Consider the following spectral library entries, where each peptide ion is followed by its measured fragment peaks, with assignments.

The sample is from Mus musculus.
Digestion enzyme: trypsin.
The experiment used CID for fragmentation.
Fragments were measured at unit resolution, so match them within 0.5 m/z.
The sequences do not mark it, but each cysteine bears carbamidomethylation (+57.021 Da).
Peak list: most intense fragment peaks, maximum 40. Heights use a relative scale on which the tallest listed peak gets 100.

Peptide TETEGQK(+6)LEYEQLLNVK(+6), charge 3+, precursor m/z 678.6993
[231.12 6] (b2)
[366.24 11] (y3)
[479.26 14] (y4)
[506.97 6] (y8²⁺)
[511.97 4] (b9²⁺)
[585.44 4]
[586.11 3]
[592.38 8] (y5)
[593.41 5]
[596.20 7]
[602.30 3]
[628.17 4]
[658.00 5] (b11²⁺)
[659.06 4]
[667.10 5]
[695.00 100] (y11²⁺)
[696.01 17]
[720.38 11] (y6)
[721.57 7]
[722.36 4]
[727.48 17]
[728.33 8]
[769.62 6]
[778.62 13] (b13²⁺ or y13-H2O²⁺)
[780.38 3] (b7)
[787.71 12] (y13²⁺)
[826.11 6]
[835.07 8] (b14²⁺)
[849.47 5] (y7)
[851.91 6] (y14²⁺)
[852.69 4]
[874.28 4]
[892.00 5] (b15²⁺)
[893.50 6] (b8)
[894.38 5]
[902.46 30] (y15²⁺)
[903.16 41]
[941.75 7]
[1012.56 7] (y8)
[1022.59 4] (b9)
ID confidence: 0.99

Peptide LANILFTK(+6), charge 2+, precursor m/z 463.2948
[157.09 11] (a2)
[173.20 14]
[185.07 22] (b2)
[199.93 8]
[201.10 21]
[271.21 7] (a3)
[299.26 22] (b3)
[315.20 11]
[351.16 6]
[356.15 13]
[384.28 14]
[385.21 14]
[401.17 27] (y3)
[412.09 18] (b4)
[445.09 29]
[446.05 100]
[447.00 9]
[453.97 22]
[454.88 12]
[457.16 13]
[481.48 11]
[514.24 50] (y4)
[525.30 13] (b5)
[537.33 6]
[549.03 6]
[549.71 7]
[587.86 8]
[594.44 35]
[627.40 28] (y5)
[637.84 26]
[638.74 9]
[643.64 10]
[647.37 7]
[655.82 7]
[672.57 6]
[724.23 10]
[726.36 20]
[741.40 90] (y6)
[742.42 21] (y6+i)
[812.44 10] (y7)
ID confidence: 0.99